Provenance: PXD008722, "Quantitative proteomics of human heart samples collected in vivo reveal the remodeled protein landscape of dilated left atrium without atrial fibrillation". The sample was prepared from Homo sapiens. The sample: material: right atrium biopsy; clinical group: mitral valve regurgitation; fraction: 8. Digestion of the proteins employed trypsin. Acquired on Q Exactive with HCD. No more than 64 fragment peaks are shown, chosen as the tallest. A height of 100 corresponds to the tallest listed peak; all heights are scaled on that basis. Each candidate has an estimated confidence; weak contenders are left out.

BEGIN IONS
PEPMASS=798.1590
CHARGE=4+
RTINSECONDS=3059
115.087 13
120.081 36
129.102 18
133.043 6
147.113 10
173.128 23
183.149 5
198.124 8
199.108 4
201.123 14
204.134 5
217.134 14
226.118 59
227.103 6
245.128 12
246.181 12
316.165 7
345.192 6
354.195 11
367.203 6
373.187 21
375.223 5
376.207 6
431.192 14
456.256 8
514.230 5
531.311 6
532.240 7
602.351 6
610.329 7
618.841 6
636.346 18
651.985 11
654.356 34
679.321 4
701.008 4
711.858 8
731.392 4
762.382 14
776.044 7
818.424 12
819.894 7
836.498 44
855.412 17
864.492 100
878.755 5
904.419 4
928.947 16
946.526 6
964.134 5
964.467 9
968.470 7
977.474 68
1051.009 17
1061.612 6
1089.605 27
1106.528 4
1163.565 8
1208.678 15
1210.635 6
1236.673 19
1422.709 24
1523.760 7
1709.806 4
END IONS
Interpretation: VRAEPTPLPQFPFADTPDTYKSEAGVEVK
Estimated probability: 99%
Calculated monoisotopic mass: 3188.6030 Da
Cleavages seen: 20 of 28
Source protein: Titin (TTN, Q8WZ42)
Organism: Homo sapiens
Fragment assignments: 864.492 = b8, 977.474 = y18^2+, 226.118 = int(PQ), 836.498 = a8, 120.081 = b2-NH3^2+, 654.356 = b6, 1089.605 = b10, 1422.709 = y13, 373.187 = int(PQF), 1236.673 = b11, 636.346 = b6-H2O, 129.102 = y1-H2O, 1051.009 = y19^2+, 855.412 = y16^2+, 928.947 = y17^2+, 1208.678 = a11, 217.134 = int(FP-CO), 431.192 = int(PFAD), 762.382 = y14^2+, 245.128 = int(FP), 818.424 = y8, 246.181 = y2, 651.985 = y18^3+, 147.113 = y1, 711.858 = y13^2+, 198.124 = int(PQ-CO), 1163.565 = y21^2+, 456.256 = b4, 776.044 = y21^3+, 1523.760 = y14, 532.240 = int(PFADT), 819.894 = y15^2+, 316.165 = int(PFA), 610.329 = b11-NH3^2+, 968.470 = y18-H2O^2+, 1061.612 = a10, 602.351 = y6, 946.526 = y9, 376.207 = b7^2+, 367.203 = b7-H2O^2+, 1210.635 = y11, 227.103 = int(EP), 618.841 = b11^2+, 531.311 = y5, 375.223 = y3, 701.008 = y19^3+, 1106.528 = y20-NH3^2+, 199.108 = int(PT), 1709.806 = y16, 731.392 = y7